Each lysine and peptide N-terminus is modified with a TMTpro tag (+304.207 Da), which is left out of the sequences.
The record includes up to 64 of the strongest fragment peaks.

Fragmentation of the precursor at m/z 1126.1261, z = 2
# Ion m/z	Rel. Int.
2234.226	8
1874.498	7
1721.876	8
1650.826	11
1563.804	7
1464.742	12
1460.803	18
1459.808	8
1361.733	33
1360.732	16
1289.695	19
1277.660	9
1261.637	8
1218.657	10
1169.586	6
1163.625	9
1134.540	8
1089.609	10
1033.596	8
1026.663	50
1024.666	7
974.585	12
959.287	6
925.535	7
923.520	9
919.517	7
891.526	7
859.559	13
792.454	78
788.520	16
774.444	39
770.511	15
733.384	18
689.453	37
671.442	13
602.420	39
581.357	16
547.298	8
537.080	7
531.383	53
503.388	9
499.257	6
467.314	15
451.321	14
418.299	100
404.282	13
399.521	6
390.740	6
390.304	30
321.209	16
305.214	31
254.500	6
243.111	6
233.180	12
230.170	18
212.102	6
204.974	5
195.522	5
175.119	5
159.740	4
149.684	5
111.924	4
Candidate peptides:
#1 LIASVADDEAAVP[+15.9949]NNK, 0.35
Neutral mass: 2250.238 Da
Ion assignments: 451.32 -> y1+, 792.45 -> y4+, 891.53 -> y5+, 1033.60 -> y7+, 1277.66 -> y9+, 418.30 -> b1+, 531.38 -> b2+, 602.42 -> b3+, 689.45 -> b4+, 788.52 -> b5+, 859.56 -> b6+, 974.59 -> b7+, 1089.61 -> b8+, 1218.66 -> b9+, 1289.70 -> b10+, 1360.73 -> b11+, 1459.81 -> b12+, 774.44 -> y4-H2O+, 671.44 -> b4-H2O+, 770.51 -> b5-H2O+, 390.30 -> a1+, 503.39 -> a2+, 305.21 -> whole tag

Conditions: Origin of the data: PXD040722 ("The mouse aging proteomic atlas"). Material from Mus musculus was analysed. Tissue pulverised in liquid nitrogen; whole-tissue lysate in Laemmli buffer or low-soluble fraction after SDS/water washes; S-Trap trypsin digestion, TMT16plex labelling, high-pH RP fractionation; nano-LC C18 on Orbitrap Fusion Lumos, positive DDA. Sample details: strain: C57BL/6J; genotype: wild type; mixed in run: ages 6, 15, 24 and 30 months. Protease: trypsin. Mass spectrometer used: Orbitrap Fusion Lumos.